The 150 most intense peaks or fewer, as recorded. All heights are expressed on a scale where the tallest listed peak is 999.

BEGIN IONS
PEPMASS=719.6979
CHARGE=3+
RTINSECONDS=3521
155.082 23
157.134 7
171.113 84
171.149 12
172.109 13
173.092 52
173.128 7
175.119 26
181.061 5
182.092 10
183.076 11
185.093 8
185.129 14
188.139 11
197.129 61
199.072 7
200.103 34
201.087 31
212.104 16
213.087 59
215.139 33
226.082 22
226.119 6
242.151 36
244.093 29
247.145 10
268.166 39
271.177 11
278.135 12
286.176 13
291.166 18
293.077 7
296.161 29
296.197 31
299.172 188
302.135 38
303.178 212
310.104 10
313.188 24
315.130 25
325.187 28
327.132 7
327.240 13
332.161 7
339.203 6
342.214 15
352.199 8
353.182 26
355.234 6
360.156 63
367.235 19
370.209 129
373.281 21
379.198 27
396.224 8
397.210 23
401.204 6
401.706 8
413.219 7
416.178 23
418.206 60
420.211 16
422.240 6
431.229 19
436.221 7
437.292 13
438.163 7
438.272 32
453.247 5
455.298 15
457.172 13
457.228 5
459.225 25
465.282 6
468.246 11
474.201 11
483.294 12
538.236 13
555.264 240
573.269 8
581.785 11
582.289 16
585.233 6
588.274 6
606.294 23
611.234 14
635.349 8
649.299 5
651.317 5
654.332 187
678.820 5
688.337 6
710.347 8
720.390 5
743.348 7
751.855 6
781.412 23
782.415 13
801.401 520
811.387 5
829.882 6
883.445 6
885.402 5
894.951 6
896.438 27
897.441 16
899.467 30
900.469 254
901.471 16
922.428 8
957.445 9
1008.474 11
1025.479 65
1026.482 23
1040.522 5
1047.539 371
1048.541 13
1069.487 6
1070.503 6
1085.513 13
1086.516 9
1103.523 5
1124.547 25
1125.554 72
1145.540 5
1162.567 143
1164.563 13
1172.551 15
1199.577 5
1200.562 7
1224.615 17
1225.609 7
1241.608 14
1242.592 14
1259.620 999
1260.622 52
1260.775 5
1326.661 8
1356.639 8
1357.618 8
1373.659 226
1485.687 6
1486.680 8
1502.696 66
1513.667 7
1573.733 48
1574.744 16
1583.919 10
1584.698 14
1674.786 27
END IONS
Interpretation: GLQALTAENPDFVFVHDGAR
Match probability: 0.99
Chemical formula: C96H145N27O30
Calculated mass: 2156.0651 Da
Precursor error: +3.2 ppm
Cleavages seen: 17 of 19
Protein: 2-C-methyl-D-erythritol 4-phosphate cytidylyltransferase (FUT82_12315, A0A0B7GS23)
Observed mass: 2156.072 Da
What each peak is: 1259.620 y11, 801.401 y7, 1047.539 y9, 900.469 y8, 555.264 y5, 1373.659 y12, 303.178 y3, 299.172 b3, 654.332 y6, 1162.567 y10, 370.209 b4, 171.113 b2, 1502.696 y13, 360.156 int(PDF), 197.129 int(LT-H2O), 418.206 y4, 213.087 int(PD), 173.092 int(TA), 1260.622 y11 iso1, 1573.733 y14, 268.166 int(ALT-H2O), 302.135 int(TAE), 242.151 int(LQ), 200.103 int(QA), 215.139 int(LT), 201.087 int(AE), 244.093 int(EN), 1674.786 y15, 353.182 b4-NH3, 175.119 y1, 459.225 int(PDFV), 315.130 int(AEN), 313.188 int(LQA), 155.082 int(TA-H2O), 606.294 int(PDFVF), 416.178 int(TAEN), 226.082 int(EN-H2O), 901.471 y8 iso1, 1574.744 y14 iso1, 212.104 int(NP), 342.214 a4, 455.298 a5, 1241.608 y11-H2O, 1242.592 y11-NH3, 185.129 int(AL), 286.176 int(ALT), 172.109 int(QA-CO), 1048.541 y9 iso1, 538.236 y5-NH3, 483.294 b5, 278.135 y5 2+, 271.177 a3, 474.201 int(NPDF), 183.076 int(AE-H2O), 581.785 y10 2+, 247.145 int(FV), 185.093 int(PD-CO), 1356.639 y12-NH3, 1486.680 y13-NH3 iso1, 573.269 y10-NH3 2+, 352.199 b4-H2O, 743.348 y13-NH3 2+, 327.132 int(NPD), 157.134 int(AL-CO), 883.445 y8-NH3, 1485.687 y13-NH3, 401.204 y7 2+, 751.855 y13 2+, 465.282 b5-H2O, 1145.540 y10-NH3, 678.820 y12-NH3 2+

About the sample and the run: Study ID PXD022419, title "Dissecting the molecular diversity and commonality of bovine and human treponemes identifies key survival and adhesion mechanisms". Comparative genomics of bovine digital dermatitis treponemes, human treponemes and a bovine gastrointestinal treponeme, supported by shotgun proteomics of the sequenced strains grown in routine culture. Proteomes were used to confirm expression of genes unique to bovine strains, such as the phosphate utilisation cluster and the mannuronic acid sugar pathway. Conditions of this sample: organism: Treponema phagedenis; material: cell pellet. Enzyme: trypsin. The peptides were measured on Q Exactive.